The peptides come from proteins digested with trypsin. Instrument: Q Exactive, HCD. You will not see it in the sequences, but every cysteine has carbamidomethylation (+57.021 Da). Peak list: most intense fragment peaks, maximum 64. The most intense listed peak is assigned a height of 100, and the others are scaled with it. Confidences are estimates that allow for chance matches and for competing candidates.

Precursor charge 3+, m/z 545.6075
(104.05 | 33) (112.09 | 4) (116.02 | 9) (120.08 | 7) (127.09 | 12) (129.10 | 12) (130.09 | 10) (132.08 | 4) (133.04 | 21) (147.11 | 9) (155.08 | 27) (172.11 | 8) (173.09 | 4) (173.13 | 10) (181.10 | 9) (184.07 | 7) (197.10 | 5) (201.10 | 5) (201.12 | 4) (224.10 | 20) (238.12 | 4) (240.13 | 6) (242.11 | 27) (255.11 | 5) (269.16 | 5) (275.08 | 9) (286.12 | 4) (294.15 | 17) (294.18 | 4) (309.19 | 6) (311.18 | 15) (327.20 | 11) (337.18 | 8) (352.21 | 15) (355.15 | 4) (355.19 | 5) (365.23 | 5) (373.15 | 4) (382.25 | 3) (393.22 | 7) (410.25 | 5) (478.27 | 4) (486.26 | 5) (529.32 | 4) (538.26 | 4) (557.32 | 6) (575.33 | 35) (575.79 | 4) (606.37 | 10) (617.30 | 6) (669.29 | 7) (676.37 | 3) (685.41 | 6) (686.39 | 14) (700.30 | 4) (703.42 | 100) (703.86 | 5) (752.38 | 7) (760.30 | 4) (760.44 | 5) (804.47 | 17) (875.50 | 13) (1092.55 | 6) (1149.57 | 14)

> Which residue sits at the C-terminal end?
Lysine (K)

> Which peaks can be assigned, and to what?
147.11 [y1+] | 294.18 [y2+] | 606.37 [y5+] | 703.42 [y6+] | 352.21 [y6++] | 804.47 [y7+] | 875.50 [y8+] | 1092.55 [y10+] | 1149.57 [y11+] | 703.86 [y14++] | 752.38 [y15++] | 286.12 [b3+] | 373.15 [b4+] | 760.30 [b8+] | 129.10 [y1-H2O+] | 130.09 [y1-NH3+] | 686.39 [y6-NH3+] | 201.10 [a2+] | 127.09 [internal PG-CO] | 155.08 [internal PG] | 173.09 [internal AT] | 173.13 [internal SI-CO] | 201.12 [internal SI] | 224.10 [internal PGS-H2O] | 242.11 [internal PGS] | 275.08 [internal GGC] | 311.18 [internal PGR] | 355.19 [internal PGSI] | 410.25 [internal PGRV] | 557.32 [internal PGRVF] | 104.05 [immonium M] | 112.09 [immonium R-NH3] | 120.08 [immonium F] | 133.04 [immonium C(cam)]

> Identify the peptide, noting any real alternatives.
1) MPGSIGGCATPGRVFK | secure, 99%

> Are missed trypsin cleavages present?
1 altogether: after R13.

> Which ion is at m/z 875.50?
Ion: y8+. m/z: 875.50. Corresponds to the last 8 residues (ATPGRVFK), charge 1+.